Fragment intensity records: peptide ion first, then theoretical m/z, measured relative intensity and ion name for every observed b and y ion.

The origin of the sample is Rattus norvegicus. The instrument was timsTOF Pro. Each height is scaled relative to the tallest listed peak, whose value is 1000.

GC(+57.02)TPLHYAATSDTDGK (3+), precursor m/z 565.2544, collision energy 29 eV
(583.260,1000) "y11++"
(622.268,420) "y6"
(639.802,454) "y12++"
(688.328,765) "y13++"
(723.316,454) "y7"
(738.852,697) "y14++"
(794.353,428) "y8"
(818.867,403) "y15++"
(865.390,403) "y9"
(900.403,311) "b8"
(1028.453,286) "y10"

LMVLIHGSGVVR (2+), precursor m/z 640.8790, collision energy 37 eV
(245.132,1000) "b2"
(517.309,128) "y5"
(574.331,833) "y6"
(707.427,423) "b6"
(711.390,744) "y7"
(824.474,359) "y8"
(937.558,154) "y9"
(1036.626,256) "y10"

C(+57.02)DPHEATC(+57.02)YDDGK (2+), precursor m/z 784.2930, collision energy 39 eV
(276.065,863) "b2"
(319.161,188) "y3"
(373.118,1000) "b3"
(434.188,641) "y4"
(510.177,786) "b4"
(597.251,607) "y5"
(639.219,256) "b5"
(710.256,487) "b6"
(757.282,256) "y6"
(858.330,504) "y7"
(929.367,556) "y8"
(971.335,752) "b8"
(1058.410,239) "y9"
(1292.521,299) "y11"
(1364.452,444) "b11"